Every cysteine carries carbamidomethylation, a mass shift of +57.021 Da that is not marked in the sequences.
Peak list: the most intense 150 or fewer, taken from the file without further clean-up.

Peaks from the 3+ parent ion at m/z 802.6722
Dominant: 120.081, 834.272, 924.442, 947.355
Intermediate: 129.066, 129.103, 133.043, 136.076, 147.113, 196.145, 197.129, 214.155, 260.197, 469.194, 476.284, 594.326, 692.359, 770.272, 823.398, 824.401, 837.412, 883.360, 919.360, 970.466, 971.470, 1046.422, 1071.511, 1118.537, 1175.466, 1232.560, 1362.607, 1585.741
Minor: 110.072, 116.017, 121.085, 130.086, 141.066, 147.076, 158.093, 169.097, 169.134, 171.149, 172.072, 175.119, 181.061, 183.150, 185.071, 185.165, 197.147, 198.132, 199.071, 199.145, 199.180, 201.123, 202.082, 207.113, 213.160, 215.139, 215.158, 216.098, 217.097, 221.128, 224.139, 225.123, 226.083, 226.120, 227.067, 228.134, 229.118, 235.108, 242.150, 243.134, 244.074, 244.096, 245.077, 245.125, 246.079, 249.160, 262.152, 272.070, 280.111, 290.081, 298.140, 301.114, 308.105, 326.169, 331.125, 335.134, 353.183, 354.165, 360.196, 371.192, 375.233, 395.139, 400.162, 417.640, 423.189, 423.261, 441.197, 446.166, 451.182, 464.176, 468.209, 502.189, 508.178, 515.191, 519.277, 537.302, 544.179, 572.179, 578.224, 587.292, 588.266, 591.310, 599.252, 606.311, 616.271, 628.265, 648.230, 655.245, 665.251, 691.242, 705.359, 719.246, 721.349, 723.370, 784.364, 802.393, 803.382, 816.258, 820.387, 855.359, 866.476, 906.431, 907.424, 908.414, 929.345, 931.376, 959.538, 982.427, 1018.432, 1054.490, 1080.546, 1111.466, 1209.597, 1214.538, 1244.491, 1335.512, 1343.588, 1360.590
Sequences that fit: {"DGM(+15.99)DHFDIVECFSNEGNYLK": "confident"}
Modified residues: oxidation on M3; Theoretical neutral mass: 2404.9940 Da; Mass error: +0.3 ppm; Backbone bonds with an ion: 15 of 19; Neutral mass: 2404.995 Da
Annotated peaks:
110.072 → Imm-H
120.081 → Imm-F
121.085 → Imm-F isotope
129.103 → y1-H2O+
130.086 → y1-NH3+
133.043 → Imm-C(cam)
136.076 → Imm-Y
147.113 → y1+
172.072 → int GN
185.165 → int IV-CO
201.123 → int DI-CO
202.082 → int SN
207.113 → int FS-CO
213.160 → int IV
217.097 → int FS-H2O
229.118 → int DI
235.108 → int FS
260.197 → y2+
272.070 → int EC-H2O
280.111 → int CF-CO
290.081 → int EC
301.114 → int NEG
308.105 → int CF
331.125 → int SNE
335.134 → int GNY
353.183 → y6-H2O++
395.139 → int CFS
400.162 → int DHF
417.640 → b7++
423.261 → y3+
464.176 → int EGNY
508.178 → b5-CH4SO+
515.191 → int DHFD
537.302 → y4+
544.179 → a5+
572.179 → b5+
594.326 → y5+
616.271 → y10++
655.245 → b6-CH4SO+
705.359 → y6-H2O+
719.246 → b6+
723.370 → y6+
770.272 → b7-CH4SO+
816.258 → b7-H2O+
820.387 → y7-NH3+
834.272 → b7+
837.412 → y7+
883.360 → b8-CH4SO+
906.431 → y8-H2O+
907.424 → y8-NH3+
919.360 → a8+
924.442 → y8+
929.345 → b8-H2O+
947.355 → b8+
982.427 → b9-CH4SO+
1018.432 → a9+
1046.422 → b9+
1054.490 → y9-NH3+
1071.511 → y9+
1111.466 → b10-CH4SO+
1175.466 → b10+
1335.512 → b11+
1360.590 → y11+

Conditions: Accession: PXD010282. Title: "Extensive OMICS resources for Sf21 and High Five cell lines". Species listed for the study: Spodoptera frugiperda and Trichoplusia ni. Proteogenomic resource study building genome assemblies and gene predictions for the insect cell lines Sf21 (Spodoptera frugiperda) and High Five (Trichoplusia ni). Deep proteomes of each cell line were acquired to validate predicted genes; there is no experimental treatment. Digestion of the proteins employed trypsin. Where isotope peaks gave a fragment's charge, it was converted to its singly charged m/z.